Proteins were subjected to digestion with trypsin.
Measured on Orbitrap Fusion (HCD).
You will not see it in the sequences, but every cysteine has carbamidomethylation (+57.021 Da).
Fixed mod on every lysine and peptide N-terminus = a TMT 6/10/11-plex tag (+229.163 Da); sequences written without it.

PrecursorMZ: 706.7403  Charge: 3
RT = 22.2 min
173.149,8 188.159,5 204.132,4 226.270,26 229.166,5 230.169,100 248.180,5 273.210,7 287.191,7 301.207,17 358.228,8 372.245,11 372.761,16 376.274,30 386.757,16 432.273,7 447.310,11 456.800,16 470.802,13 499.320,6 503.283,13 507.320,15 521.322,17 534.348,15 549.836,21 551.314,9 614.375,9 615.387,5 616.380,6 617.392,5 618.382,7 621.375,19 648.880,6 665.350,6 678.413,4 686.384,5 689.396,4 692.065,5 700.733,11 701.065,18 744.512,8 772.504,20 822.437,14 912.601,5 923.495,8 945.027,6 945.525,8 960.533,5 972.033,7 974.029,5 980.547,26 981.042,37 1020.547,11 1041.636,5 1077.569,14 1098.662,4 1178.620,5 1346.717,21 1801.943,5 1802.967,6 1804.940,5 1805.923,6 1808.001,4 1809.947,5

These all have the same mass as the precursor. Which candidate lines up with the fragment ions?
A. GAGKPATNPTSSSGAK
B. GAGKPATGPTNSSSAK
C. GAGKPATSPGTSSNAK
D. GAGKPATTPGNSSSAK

Answer B: GAGKPATGPTNSSSAK. How many b and y ions does each candidate match? 12 for A, 19 for B, 12 for C and 16 for D.

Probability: 0.99
Fragment matches: 230.169 cleaved tag | 287.191 b1 | 358.228 b2 | 376.274 y1 | 386.757 b4++ | 447.310 y2 | 470.802 b6++ | 521.322 b7++ | 534.348 y3 | 549.836 b8++ | 621.375 y4 | 648.880 b10++ | 665.350 y12-NH3++ | 700.733 prec-H2O+++ | 701.065 prec-NH3+++ | 744.512 a4 | 772.504 b4 | 923.495 y7 | 1020.547 y8 | 1041.636 b7 | 1077.569 y9 | 1098.662 b8 | 1178.620 y10 | 1346.717 y12